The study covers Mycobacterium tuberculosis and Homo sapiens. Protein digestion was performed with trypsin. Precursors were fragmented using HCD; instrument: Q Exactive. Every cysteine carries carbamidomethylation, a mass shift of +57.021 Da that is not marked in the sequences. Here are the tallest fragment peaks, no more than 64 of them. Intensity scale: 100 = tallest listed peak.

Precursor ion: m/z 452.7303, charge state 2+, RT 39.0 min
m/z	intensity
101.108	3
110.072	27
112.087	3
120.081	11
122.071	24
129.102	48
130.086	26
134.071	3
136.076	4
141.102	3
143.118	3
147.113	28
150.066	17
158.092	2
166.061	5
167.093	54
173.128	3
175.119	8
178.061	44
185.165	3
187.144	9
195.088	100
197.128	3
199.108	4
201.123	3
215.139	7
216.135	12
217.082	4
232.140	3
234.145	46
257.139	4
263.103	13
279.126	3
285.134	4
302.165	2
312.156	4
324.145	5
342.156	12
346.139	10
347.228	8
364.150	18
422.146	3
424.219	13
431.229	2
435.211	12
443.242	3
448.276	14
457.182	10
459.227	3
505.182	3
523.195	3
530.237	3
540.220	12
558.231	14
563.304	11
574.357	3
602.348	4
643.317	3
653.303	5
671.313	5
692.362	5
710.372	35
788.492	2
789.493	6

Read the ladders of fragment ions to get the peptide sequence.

Neutral mass 903.446 Da (precursor m/z 452.7303, 2+).

With water plus a proton (19.018) as the starting point, the y ladder from the C-terminus reads:
y1 147.113: +128.095 = K
y2 234.145: +87.032 = S
y3 347.228: +113.083 = L/I
y4 448.276: +101.048 = T
y5 563.304: +115.028 = D
y6 710.372: +147.068 = F
From the end of the y ladder to the whole peptide (MH+): 194.08 = a gap that may be G + H (this step gives no order)

Series: b; read from: N-terminus; start: a proton (1.007):
b2 195.088: +194.081 = a gap that may be G + H (this step gives no order)
b3 342.156: +147.068 = F
b4 457.182: +115.026 = D
b5 558.231: +101.049 = T
b6 671.313: +113.082 = L/I
Gap between the last b ion and the whole peptide (MH+, less water): 215.13 = a gap that may be K + S (this step gives no order)

So far the sequence reads [194.081]FDTLSK, with masses in place of the unread parts. Any L could be I.

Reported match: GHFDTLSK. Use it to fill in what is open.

GH weighs 194.080, for the gap of 194.081.
Calculated mass 903.445 Da; observed 903.446 Da.

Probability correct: 99%
Assigned peaks: [(147.113, "y1+"), (234.145, "y2+"), (347.228, "y3+"), (448.276, "y4+"), (563.304, "y5+"), (710.372, "y6+"), (424.219, "y7++"), (195.088, "b2+"), (342.156, "b3+"), (457.182, "b4+"), (558.231, "b5+"), (671.313, "b6+"), (129.102, "y1-H2O+"), (130.086, "y1-NH3+"), (216.135, "y2-H2O+"), (692.362, "y6-H2O+"), (324.145, "b3-H2O+"), (540.220, "b5-H2O+"), (653.303, "b6-H2O+"), (167.093, "a2+"), (530.237, "a5+"), (643.317, "a6+"), (173.128, "int. LS-CO"), (187.144, "int. TL-CO"), (197.128, "int. TL-H2O"), (201.123, "int. LS"), (215.139, "int. TL"), (217.082, "int. DT"), (257.139, "int. HF-CO"), (263.103, "int. FD"), (285.134, "int. HF"), (346.139, "int. FDT-H2O"), (364.150, "int. FDT"), (101.108, "immonium K"), (110.072, "immonium H"), (120.081, "immonium F")]